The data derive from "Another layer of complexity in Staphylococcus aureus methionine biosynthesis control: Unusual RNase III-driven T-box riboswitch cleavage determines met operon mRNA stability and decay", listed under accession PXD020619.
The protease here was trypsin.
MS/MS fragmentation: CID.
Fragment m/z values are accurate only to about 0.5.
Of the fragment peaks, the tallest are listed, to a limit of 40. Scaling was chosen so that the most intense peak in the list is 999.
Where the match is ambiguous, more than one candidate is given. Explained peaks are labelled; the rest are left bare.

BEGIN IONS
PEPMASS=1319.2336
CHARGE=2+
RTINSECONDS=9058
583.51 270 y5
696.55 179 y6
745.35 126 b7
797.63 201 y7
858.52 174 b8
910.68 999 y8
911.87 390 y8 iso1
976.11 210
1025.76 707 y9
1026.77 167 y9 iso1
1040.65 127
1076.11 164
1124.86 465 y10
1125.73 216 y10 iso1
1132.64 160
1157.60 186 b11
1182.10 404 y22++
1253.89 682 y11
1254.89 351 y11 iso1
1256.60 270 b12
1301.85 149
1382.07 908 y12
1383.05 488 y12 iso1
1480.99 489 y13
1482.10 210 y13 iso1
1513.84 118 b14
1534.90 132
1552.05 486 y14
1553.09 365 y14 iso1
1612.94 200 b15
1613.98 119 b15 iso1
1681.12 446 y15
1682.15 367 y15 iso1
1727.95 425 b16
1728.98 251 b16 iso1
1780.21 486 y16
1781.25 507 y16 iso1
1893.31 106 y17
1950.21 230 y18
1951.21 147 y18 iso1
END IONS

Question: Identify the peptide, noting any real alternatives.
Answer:
  C(cam)DVIAEGIVEAVKEVDLTLPLVVR [99%]

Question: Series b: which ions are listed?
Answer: b7, b8, b11, b12, b14, b15 and b16.

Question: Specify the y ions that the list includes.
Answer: y5, y6, y7, y8, y9, y10, y11, y12, y13, y14, y15, y16, y17, y18 and y22.

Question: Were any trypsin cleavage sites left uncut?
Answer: It contains 1, located after K13.